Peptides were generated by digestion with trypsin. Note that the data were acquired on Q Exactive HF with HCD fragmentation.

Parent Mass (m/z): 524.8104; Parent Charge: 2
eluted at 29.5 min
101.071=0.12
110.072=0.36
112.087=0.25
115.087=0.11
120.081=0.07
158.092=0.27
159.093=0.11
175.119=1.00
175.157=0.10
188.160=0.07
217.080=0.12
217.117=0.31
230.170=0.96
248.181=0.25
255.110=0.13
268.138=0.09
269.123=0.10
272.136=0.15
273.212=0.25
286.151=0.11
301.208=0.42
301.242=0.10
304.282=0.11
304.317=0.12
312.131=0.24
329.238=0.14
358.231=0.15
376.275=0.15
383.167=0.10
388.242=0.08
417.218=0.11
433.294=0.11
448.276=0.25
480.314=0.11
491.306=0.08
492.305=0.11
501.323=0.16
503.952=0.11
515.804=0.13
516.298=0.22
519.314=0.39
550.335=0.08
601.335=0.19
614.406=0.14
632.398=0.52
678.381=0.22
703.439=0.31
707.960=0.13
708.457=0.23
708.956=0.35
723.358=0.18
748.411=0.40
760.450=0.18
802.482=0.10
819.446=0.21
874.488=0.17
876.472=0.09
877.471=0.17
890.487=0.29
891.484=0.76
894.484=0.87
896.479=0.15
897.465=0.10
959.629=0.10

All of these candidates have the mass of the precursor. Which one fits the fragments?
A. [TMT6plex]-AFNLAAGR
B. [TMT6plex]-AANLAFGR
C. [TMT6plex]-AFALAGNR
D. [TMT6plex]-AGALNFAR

C; [TMT6plex]-AFALAGNR. Count of matched b and y ions: 6 for A, 4 for B, 9 for C and 5 for D.

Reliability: 0.99
Labelled peaks:
y1: 175.119
intact tag: 230.170
b4: 632.398
b1: 301.208
y7: 748.411
b3: 519.314
b5: 703.439
y1-NH3: 158.092
a1: 273.212
R-NH3 immonium: 112.087
b2: 448.276
p-NH3(2+): 516.298
b6: 760.450
y2-NH3: 272.136
p-H2O(2+): 515.804
y4: 417.218
F immonium: 120.081